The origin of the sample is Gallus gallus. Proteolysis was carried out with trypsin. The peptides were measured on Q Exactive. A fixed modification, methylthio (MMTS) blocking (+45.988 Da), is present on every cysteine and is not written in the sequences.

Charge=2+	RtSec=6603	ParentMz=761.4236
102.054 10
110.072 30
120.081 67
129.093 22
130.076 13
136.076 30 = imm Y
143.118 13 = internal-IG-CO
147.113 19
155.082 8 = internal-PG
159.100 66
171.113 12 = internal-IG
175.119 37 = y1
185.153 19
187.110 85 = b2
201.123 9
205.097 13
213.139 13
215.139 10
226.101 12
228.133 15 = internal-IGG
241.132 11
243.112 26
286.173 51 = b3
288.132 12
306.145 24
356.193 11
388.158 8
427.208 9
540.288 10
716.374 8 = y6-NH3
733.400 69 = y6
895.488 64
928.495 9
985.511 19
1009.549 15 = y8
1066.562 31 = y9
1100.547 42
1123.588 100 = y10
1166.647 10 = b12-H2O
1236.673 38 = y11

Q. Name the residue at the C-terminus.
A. Arginine, symbol R.

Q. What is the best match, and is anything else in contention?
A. SVVIGGLYPGIQYR (confidence 0.99)

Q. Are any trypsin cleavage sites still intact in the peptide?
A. The peptide contains none.

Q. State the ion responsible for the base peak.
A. It is y10 at m/z 1123.588: the last 10 residues (GGLYPGIQYR), charge 1+.